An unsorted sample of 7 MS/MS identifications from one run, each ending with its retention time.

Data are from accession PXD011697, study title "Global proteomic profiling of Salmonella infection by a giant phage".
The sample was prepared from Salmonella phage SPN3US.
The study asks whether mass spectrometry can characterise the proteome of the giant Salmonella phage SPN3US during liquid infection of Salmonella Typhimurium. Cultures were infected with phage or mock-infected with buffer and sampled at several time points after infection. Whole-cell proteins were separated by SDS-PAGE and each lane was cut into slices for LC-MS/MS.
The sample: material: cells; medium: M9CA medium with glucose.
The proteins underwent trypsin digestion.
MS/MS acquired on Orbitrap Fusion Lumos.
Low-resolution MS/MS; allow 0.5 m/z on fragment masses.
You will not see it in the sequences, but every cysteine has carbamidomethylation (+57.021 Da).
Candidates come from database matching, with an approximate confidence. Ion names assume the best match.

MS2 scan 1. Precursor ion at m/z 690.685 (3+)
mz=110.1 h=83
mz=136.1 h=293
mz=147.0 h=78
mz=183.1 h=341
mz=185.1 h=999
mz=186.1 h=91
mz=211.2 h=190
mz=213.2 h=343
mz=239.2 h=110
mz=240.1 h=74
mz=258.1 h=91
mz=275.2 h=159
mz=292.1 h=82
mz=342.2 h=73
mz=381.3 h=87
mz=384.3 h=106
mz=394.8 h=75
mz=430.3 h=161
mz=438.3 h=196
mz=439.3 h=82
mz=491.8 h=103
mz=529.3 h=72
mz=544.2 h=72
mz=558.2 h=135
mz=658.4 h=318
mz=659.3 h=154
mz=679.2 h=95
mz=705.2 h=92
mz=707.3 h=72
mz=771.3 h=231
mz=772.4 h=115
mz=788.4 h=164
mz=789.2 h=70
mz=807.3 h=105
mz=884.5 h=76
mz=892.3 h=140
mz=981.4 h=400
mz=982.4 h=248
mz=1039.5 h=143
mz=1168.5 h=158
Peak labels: {"H immonium": 110.1, "Y immonium": 136.1, "y1": 147.0, "a2": 185.1, "b2": 213.2, "y2-17": 258.1, "y2": 275.2, "b3": 342.2, "y3": 438.3, "y8^2+": 491.8, "y5": 658.4, "y5 M+1": 659.3, "b12^2+": 707.3, "y6": 771.3, "y6 M+1": 772.4, "y7": 884.5, "y8": 981.4, "y8 M+1": 982.4}
Ranked matches:
- LVEYHQM[+15.9949]TAPLIGYYQK [99%]
Recorded at 55.4 min

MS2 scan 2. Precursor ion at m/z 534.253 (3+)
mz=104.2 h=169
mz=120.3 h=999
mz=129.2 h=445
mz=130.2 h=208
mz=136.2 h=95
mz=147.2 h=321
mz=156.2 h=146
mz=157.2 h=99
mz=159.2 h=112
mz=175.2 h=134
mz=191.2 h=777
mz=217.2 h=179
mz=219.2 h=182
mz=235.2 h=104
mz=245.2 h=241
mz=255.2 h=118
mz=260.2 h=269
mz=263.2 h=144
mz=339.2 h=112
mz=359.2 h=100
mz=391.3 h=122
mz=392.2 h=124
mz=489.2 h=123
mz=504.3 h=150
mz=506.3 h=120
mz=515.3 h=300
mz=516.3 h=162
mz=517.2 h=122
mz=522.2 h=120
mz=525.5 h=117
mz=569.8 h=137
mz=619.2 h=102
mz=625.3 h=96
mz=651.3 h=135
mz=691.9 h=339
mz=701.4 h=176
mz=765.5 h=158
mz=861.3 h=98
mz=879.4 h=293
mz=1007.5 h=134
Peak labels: {"M immonium": 104.2, "F immonium": 120.3, "y1-18": 129.2, "y1": 147.2, "a2": 191.2, "b2": 219.2, "y2": 260.2, "y3": 391.3, "y8^2+ or y4-18": 504.3, "y4": 522.2, "y9^2+": 569.8, "y10-18^2+": 625.3, "y5": 651.3, "y11^2+": 691.9, "y12^2+": 765.5, "y7": 879.4, "y8": 1007.5}
Ranked matches:
- AFDEMKDIEMMIK [99%]
Recorded at 80.0 min

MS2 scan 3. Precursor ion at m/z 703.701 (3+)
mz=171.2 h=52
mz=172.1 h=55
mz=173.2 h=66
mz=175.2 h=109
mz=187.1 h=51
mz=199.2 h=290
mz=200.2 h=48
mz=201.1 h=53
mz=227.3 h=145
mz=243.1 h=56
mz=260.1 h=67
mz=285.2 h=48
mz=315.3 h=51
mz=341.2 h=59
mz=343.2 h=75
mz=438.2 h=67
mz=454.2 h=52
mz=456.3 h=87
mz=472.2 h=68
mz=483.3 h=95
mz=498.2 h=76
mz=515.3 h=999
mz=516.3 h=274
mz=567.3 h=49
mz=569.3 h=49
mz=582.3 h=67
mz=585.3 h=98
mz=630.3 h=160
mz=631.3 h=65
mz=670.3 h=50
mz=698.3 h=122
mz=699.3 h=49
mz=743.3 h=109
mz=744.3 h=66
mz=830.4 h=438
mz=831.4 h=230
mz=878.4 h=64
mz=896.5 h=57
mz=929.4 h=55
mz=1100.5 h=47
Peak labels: {"y1": 175.2, "a2": 199.2, "b2": 227.3, "b4": 341.2, "b5-18": 438.2, "b5": 456.3, "y4-17": 498.2, "y4": 515.3, "y4 M+1": 516.3, "b6": 569.3, "y5": 630.3, "y5 M+1": 631.3, "a7": 670.3, "b7": 698.3, "b7 M+1": 699.3, "y6": 743.3, "y6 M+1": 744.3, "y7": 830.4, "y7 M+1": 831.4, "b9-18": 878.4, "b9": 896.5, "y8": 929.4, "y10": 1100.5}
Ranked matches:
- ILGGDLEPTLGNVSLDPNER [99%]
Recorded at 80.0 min

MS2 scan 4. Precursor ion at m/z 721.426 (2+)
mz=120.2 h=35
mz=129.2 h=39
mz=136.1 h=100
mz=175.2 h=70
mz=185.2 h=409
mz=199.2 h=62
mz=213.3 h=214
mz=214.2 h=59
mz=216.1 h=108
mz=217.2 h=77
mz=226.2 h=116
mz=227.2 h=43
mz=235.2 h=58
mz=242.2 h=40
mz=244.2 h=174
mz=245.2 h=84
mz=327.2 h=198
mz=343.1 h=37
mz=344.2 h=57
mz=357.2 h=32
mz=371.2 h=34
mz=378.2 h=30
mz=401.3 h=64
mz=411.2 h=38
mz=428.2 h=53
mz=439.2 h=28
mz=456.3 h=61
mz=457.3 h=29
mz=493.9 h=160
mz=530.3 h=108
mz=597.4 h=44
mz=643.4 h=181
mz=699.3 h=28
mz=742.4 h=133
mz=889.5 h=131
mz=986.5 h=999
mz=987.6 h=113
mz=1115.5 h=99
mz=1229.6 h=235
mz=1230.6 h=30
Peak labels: {"F immonium": 120.2, "y1": 175.2, "a2": 185.2, "b2": 213.3, "b3": 327.2, "y3": 401.3, "a4": 428.2, "b4-17": 439.2, "b4": 456.3, "y8^2+": 493.9, "y4": 530.3, "y5": 643.4, "y6": 742.4, "y7": 889.5, "y8": 986.5, "y8 M+1": 987.6, "y9": 1115.5, "y10": 1229.6, "y10 M+1": 1230.6}
Ranked matches:
- LVNEPFVIELLR [99%]
Recorded at 89.0 min

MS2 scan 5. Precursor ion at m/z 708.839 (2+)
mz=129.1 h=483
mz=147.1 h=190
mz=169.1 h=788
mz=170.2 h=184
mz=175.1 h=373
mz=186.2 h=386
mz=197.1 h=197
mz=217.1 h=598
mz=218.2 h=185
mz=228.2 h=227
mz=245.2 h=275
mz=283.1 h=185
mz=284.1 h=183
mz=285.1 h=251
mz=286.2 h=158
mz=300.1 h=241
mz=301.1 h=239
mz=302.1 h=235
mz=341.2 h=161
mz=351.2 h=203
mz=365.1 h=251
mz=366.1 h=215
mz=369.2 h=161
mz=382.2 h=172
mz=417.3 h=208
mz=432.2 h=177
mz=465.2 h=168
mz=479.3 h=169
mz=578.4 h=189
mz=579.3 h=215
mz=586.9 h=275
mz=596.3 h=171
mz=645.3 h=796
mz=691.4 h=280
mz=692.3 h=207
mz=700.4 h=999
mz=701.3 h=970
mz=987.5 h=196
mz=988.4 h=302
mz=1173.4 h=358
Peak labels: {"y1": 175.1, "a2": 217.1, "b2": 245.2, "b3-17 or y2-18": 285.1, "b3": 302.1, "y4": 417.3, "y11^2+": 586.9, "y6": 700.4, "y9": 987.5}
Ranked matches:
- LMGQGDDPWGGKR [99%]
Recorded at 40.1 min

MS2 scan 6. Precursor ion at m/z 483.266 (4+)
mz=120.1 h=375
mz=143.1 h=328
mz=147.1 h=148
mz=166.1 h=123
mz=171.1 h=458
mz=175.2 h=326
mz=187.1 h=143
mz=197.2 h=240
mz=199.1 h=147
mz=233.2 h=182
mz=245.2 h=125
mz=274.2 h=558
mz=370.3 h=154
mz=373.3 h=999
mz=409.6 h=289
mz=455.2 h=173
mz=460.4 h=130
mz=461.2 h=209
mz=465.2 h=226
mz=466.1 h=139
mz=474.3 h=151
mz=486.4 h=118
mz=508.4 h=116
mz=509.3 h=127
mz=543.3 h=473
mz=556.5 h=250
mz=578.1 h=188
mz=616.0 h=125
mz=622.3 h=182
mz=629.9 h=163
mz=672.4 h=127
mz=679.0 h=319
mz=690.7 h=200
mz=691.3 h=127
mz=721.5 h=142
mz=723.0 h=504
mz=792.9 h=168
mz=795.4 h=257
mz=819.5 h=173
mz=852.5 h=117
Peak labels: {"F immonium": 120.1, "a2": 171.1, "y1": 175.2, "y3^2+": 187.1, "b2": 199.1, "y2": 274.2, "y3": 373.3, "y4": 486.4, "y5": 543.3, "b9^2+": 556.5, "y14^3+": 578.1, "b10^2+": 629.9, "y6": 672.4, "y11^2+": 679.0, "b12^2+": 723.0, "y13^2+": 792.9, "y7": 819.5}
Ranked matches:
- VVM[+15.9949]LDHRPFFEGLVVR [99%]
Recorded at 81.8 min

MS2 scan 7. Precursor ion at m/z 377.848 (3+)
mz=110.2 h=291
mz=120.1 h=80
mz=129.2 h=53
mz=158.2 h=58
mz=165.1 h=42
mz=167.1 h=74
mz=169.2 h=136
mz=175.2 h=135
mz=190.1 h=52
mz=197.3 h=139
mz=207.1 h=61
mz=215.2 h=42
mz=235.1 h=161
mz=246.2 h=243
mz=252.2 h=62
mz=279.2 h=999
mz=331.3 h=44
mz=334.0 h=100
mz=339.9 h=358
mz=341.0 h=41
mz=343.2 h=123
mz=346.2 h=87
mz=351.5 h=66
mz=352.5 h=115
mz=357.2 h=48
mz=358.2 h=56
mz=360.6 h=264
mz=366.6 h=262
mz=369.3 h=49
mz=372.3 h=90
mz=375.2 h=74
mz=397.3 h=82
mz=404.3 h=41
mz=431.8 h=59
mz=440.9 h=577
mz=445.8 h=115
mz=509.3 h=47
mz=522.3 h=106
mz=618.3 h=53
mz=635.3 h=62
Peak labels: {"H immonium": 110.2, "F immonium": 120.1, "y1-17": 158.2, "y1": 175.2, "b2-17": 235.1, "y2": 246.2, "b2": 252.2, "y5^2+": 339.9, "y3-18": 357.2, "y3-17": 358.2, "y3": 375.2, "y6^2+": 397.3, "y7^2+": 440.9, "y8^2+": 509.3, "y4": 522.3}
Ranked matches:
- NHSDRFEAR [99%]
Recorded at 32.1 min